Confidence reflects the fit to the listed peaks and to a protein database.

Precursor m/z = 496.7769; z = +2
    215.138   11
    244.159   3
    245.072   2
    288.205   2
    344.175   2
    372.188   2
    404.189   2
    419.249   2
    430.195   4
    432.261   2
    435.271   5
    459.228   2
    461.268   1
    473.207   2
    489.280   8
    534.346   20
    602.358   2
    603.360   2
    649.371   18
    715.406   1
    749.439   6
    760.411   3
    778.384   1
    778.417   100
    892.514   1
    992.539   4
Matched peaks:
y2+: 288.205
y3+: 435.271
y4+: 534.346
y5+: 649.371
y6+: 778.417
b2+: 215.138
b3+: 344.175
y6-H2O+: 760.411
Putative peptide: TIEDVFIR (near certain, 99%)
Mods: none
Elemental formula: C45H73N11O14
Monoisotopic mass: 991.5338 Da
Explained intensity: 78%
Cleavages seen: 5 of 7
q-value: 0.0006
Observed mass: 991.539 Da
Residues whose order the peaks leave open: T1-I2, I7-R8

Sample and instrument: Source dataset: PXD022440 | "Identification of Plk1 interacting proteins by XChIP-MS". The sample under study is from Xenopus laevis. Recorded for this sample: material: chromatin immunoprecipitate from sperm nuclei replicated in egg extract; extract: formaldehyde cross-linked chromatin immunoprecipitation, in-gel tryptic digest. The sample was digested using trypsin. Instrument for these spectra: TripleTOF 4600.